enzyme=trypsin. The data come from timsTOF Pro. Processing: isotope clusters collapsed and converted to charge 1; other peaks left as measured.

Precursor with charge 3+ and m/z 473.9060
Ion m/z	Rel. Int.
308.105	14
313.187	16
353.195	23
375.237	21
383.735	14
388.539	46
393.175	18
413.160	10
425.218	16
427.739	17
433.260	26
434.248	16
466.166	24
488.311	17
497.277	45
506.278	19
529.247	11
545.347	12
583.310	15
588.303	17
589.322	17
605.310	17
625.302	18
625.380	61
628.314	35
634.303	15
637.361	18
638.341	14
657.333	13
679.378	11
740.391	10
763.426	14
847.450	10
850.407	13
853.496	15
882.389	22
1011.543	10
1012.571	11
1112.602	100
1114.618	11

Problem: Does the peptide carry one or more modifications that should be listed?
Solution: Yes; carbamidomethylation on C2.

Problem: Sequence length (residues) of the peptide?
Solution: It contains 12 residues.

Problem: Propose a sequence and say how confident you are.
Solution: FC(cam)TGTLDHISIR - 99%

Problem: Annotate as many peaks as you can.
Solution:
- 308.105: b2
- 313.187: y5^2
- 375.237: y3
- 466.166: b4
- 488.311: y4
- 497.277: y9-H2O^2
- 506.278: y9^2
- 625.380: y5
- 628.314: y11-NH3^2
- 740.391: y6
- 853.496: y7
- 1011.543: y9
- 1112.602: y10